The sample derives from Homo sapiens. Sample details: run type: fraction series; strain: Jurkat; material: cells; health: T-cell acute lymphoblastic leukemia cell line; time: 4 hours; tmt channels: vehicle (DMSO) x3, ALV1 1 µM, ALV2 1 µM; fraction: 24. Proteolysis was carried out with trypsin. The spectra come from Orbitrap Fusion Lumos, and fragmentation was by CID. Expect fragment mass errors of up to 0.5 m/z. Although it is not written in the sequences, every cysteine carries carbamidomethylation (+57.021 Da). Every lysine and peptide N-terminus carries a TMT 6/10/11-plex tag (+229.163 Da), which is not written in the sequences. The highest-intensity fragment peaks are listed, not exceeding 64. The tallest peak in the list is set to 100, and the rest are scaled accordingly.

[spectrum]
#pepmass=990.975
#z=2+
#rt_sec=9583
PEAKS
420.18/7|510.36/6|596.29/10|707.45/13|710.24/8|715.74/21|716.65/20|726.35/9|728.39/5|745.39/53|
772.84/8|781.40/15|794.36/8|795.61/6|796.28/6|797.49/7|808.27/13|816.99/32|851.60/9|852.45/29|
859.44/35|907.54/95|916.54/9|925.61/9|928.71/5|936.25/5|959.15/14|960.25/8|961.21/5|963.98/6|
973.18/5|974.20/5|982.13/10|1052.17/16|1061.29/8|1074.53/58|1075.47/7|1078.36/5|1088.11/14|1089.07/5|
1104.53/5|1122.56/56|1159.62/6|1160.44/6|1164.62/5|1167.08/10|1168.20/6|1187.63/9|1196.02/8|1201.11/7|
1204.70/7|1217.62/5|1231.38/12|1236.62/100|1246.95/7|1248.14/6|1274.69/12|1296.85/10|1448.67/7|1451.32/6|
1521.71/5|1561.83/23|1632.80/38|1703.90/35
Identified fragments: 420.18 is y4, 745.39 is y7 +PDL, 859.44 is y8 +N, 1074.53 is y10 +SQ, 1187.63 is y11 +L, 1274.69 is y12 +S, 707.45 is b4, 794.36 is b5 +S, 907.54 is b6 +L, 1122.56 is b8 +SQ, 1236.62 is b9 +N, 1448.67 is b11 +PD, 1561.83 is b12 +L, 1632.80 is b13 +A, 1703.90 is b14 +A, 728.39 is y7-NH3, 1104.53 is b8-H2O, 982.13 is p-H2O 2+, 1075.47 is y10 isotope
Rank 1: SMMQSLSQNPDLAAQM (0.99)
Modifications: only the fixed ones
Calculated monoisotopic mass: 1979.9318 Da
Cleavages seen: 9 of 15
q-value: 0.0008
Measured neutral mass: 1979.935 Da
Order not shown by the fragments: S1-Q4, S7-Q8, P10-D11, Q15-M16